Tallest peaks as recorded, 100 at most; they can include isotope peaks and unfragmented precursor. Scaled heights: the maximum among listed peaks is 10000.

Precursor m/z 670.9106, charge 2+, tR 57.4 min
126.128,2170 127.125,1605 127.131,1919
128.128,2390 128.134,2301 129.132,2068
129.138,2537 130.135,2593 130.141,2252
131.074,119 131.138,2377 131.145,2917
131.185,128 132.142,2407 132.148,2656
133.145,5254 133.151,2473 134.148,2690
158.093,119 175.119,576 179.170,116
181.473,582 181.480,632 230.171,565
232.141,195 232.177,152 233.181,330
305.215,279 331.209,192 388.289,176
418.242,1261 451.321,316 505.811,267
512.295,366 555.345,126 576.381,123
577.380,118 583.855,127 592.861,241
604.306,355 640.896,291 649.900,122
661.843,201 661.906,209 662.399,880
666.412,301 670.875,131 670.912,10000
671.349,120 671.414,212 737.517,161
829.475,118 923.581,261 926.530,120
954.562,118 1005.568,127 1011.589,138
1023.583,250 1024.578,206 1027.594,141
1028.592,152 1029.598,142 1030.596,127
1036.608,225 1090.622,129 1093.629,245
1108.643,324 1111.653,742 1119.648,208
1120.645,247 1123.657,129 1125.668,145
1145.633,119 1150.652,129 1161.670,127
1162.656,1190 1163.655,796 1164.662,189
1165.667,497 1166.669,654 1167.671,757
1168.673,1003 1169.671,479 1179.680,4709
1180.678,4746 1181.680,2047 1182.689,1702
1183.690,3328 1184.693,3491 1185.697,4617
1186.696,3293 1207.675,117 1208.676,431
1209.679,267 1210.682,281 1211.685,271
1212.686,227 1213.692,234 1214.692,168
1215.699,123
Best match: [TMTpro]-K[TMTpro]GESVGR
Confidence: high
PTMs: a TMTpro tag on the N-terminus and a TMTpro tag on K1
Elemental formula: C45[13C]14H103N13[15N]4O17
Theoretical neutral mass: 1339.8069 Da
Error: -0.2 ppm
Matched intensity: 55%
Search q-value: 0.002
Source protein: Microtubule-associated protein 1A (Map1a, Q9QYR6)
Position in protein: 923-929
Residues whose order the peaks leave open: G2-E3
Ion assignments: 175.119: y1, 232.141: y2, 331.209: y3, 418.242: y4, 604.306: y6, 737.517: b1, 923.581: b3, 505.811: b4 2+, 555.345: b5 2+, 583.855: b6 2+, 158.093: y1-NH3, 661.906: p-H2O 2+, 662.399: p-NH3 2+, 670.912: p 2+, 305.215: whole tag, 126.128: reporter, 127.125: reporter, 127.131: reporter, 128.128: reporter, 128.134: reporter, 129.132: reporter, 129.138: reporter, 130.135: reporter, 130.141: reporter, 131.138: reporter, 131.145: reporter, 132.142: reporter, 132.148: reporter, 133.145: reporter, 133.151: reporter, 134.148: reporter, 671.414: p 2+ isotope

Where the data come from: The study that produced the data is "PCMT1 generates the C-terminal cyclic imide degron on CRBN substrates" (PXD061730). The study covers Homo sapiens and Mus musculus. Recorded for this sample: run type: fraction series; material: hippocampus; tmt channels: wild type and Crbn knockout mice (4 each); fraction: 10. Protease used: trypsin. These are HCD spectra acquired on Orbitrap Eclipse.